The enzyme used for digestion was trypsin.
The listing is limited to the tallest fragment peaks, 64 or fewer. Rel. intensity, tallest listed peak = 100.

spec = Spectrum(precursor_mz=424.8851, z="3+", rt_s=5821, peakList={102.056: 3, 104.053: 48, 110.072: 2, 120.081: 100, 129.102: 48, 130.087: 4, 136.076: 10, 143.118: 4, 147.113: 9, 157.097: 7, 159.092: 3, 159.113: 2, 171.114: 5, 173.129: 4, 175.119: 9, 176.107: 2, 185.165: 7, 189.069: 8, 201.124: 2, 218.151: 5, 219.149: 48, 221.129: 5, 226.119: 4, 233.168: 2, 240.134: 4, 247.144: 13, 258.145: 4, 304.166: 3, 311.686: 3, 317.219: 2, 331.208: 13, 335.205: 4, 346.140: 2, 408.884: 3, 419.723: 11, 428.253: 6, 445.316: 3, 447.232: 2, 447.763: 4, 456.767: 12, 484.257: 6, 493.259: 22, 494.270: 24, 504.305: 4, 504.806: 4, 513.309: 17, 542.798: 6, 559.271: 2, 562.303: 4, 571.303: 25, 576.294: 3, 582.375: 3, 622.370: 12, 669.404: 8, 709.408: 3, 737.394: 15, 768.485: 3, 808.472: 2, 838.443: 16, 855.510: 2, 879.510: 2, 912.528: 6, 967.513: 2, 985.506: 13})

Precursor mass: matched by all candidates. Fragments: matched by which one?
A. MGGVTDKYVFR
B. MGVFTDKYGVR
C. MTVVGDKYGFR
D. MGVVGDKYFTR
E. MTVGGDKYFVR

B fits best.

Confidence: very strong
Fragment assignments:
104.053 M immonium
120.081 F immonium
129.102 int(GV-CO)
136.076 Y immonium
157.097 int(GV)
175.119 y1
189.069 b2
219.149 int(VF-CO)
247.144 int(VF)
304.166 int(GVF)
311.686 y5 2+
331.208 y3
419.723 y7 2+
484.257 y8-H2O 2+
493.259 y8 2+
494.270 y4
542.798 y9 2+
562.303 y10-H2O 2+
571.303 y10 2+
622.370 y5
737.394 y6
838.443 y7
967.513 y8-H2O
985.506 y8